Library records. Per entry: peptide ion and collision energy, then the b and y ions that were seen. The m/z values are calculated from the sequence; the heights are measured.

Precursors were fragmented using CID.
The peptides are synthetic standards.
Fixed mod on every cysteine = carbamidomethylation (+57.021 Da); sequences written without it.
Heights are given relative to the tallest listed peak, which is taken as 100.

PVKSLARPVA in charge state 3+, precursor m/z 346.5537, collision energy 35
189.123 1 y2
197.128 9 b2
206.631 1 b4^2
263.173 8 b5^2
286.176 4 y3
298.692 2 b6^2
313.703 3 y6^2
325.223 10 b3
376.742 13 b7^2
412.255 3 b4
421.266 8 y8^2
425.269 6 b8^2
442.277 10 y4
470.801 16 y9^2
474.803 100 b9^2
513.314 26 y5
713.430 3 y7
752.478 4 b7

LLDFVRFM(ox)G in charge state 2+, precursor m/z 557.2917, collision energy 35
223.075 2 y2
227.175 28 b2
313.160 5 y5^2
342.202 19 b3
370.143 15 y3
372.724 4 b6^2
386.694 9 y6^2
444.208 54 y7^2
446.258 4 b7^2
489.271 14 b4
500.750 44 y8^2
519.776 47 b8^2
526.244 67 y4
588.339 12 b5
625.313 29 y5
744.440 18 b6
772.381 25 y6
887.408 100 y7
891.509 7 b7
1000.492 5 y8

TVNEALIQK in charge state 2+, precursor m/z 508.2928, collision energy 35
201.123 24 b2
275.171 5 y2
315.166 4 b3
388.255 9 y3
408.235 15 y7^2
444.209 5 b4
457.769 2 y8^2
501.340 9 y4
572.377 14 y5
628.330 4 b6
701.419 9 y6
741.414 3 b7
815.462 100 y7
869.473 3 b8

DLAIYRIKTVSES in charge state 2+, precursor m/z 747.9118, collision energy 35
229.118 14 b2
235.092 4 y2
300.155 35 b3
322.124 12 y3
366.706 2 b6^2
413.239 12 b4
421.193 2 y4
423.248 1 b7^2
460.264 3 y8^2
487.295 6 b8^2
522.241 14 y5
537.819 7 b9^2
541.796 8 y9^2
576.303 5 b5
587.353 19 b10^2
598.338 22 y10^2
630.869 39 b11^2
633.856 24 y11^2
650.336 16 y6
690.398 69 y12^2
695.390 31 b12^2
732.404 21 b6
763.420 6 y7
845.488 35 b7
919.521 12 y8
973.583 100 b8
1074.631 18 b9
1082.584 36 y9
1173.699 34 b10
1195.668 12 y10
1260.731 2 b11
1266.705 7 y11

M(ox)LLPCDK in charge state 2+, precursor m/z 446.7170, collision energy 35
147.113 1 y1
261.127 37 b2
262.140 16 y2
316.657 1 y5^2
373.199 3 y6^2
374.211 49 b3
422.170 3 y3
519.223 100 y4
631.294 13 b5
632.307 57 y5
745.391 4 y6
746.321 3 b6

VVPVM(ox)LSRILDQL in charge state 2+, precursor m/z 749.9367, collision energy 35
260.160 2 y2
375.187 9 y3
488.271 4 y4
506.305 2 b9^2
562.847 6 b10^2
601.356 6 y5
602.342 4 y10^2
620.360 11 b11^2
650.868 100 y11^2
655.385 2 b6
684.389 22 b12^2
700.403 4 y12^2
757.457 2 y6
844.489 2 y7
898.518 10 b8
957.573 2 y8
1011.602 12 b9
1104.608 2 y9
1124.686 30 b10
1239.713 11 b11
1300.729 5 y11

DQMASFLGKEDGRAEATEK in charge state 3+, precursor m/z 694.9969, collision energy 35
244.093 16 b2
276.155 2 y2
375.133 7 b3
377.203 1 y3
431.225 66 y8^2
446.170 3 b4
448.240 4 y4
488.738 7 y9^2
489.739 2 b9^2
533.202 2 b5
553.260 4 y10^2
554.261 2 b10^2
577.283 1 y5
611.774 1 b11^2
617.307 3 y11^2
640.285 3 b12^2
645.818 23 y12^2
648.320 3 y6
680.271 100 b6
702.360 4 y13^2
718.335 2 b13^2
775.894 18 y14^2
793.355 3 b7
804.421 5 y7
818.375 6 b15^2
819.410 48 y15^2
850.376 2 b8
854.929 71 y16^2
861.442 4 y8
904.418 3 b17^2
920.449 85 y17^2
968.939 17 b18^2
976.469 2 y9
978.471 7 b9
984.478 1 y18^2
1107.514 2 b10
1222.541 17 b11

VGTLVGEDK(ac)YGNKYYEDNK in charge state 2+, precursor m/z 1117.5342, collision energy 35
371.229 13 b4
376.183 12 y3
470.297 13 b5
505.225 20 y4
527.319 2 b6
565.759 3 y9^2
638.314 11 b12^2
647.291 1 y10^2
656.361 13 b7
668.289 71 y5
702.362 3 b13^2
732.344 13 y11^2
771.388 30 b8
789.857 7 y12^2
831.352 68 y6
854.378 9 y13^2
865.425 8 b15^2
882.889 35 y14^2
929.947 23 b16^2
932.423 30 y15^2
941.494 18 b9
959.447 32 y7
987.460 23 b17^2
988.965 51 y16^2
1039.489 44 y17^2
1044.481 17 b18^2
1068.000 11 y18^2
1073.490 86 y8
1104.557 5 b10
1130.511 80 y9
1275.622 18 b12
1293.575 82 y10
1403.717 31 b13
1463.680 96 y11
1566.780 36 b14
1578.707 49 y12
1707.750 9 y13
1729.843 55 b15
1764.771 99 y14
1858.886 41 b16
1863.840 15 y15
1973.913 100 b17

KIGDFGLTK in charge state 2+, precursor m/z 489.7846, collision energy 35
147.113 4 y1
242.186 6 b2
248.160 11 y2
361.245 2 y3
414.235 28 b4
416.732 2 b8^2
418.266 5 y4
425.737 3 y8^2
561.303 2 b5
565.334 51 y5
618.325 2 b6
680.361 4 y6
731.409 16 b7
737.383 100 y7
832.456 19 b8
850.467 84 y8

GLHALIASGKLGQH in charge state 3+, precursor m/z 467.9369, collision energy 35
156.077 18 y1
291.672 6 y5^2
308.172 24 b3
320.182 6 y6^2
341.157 12 y3
363.698 15 y7^2
379.209 15 b4
399.217 15 y8^2
410.737 3 b9^2
454.241 21 y4
455.759 18 y9^2
492.293 12 b5
512.301 26 y10^2
531.327 6 b11^2
547.819 100 y11^2
582.336 6 y5
605.377 18 b6
616.349 56 y12^2
623.867 29 b13^2
639.357 12 y6
676.414 18 b7
726.389 15 y7
763.446 6 b8
797.426 12 y8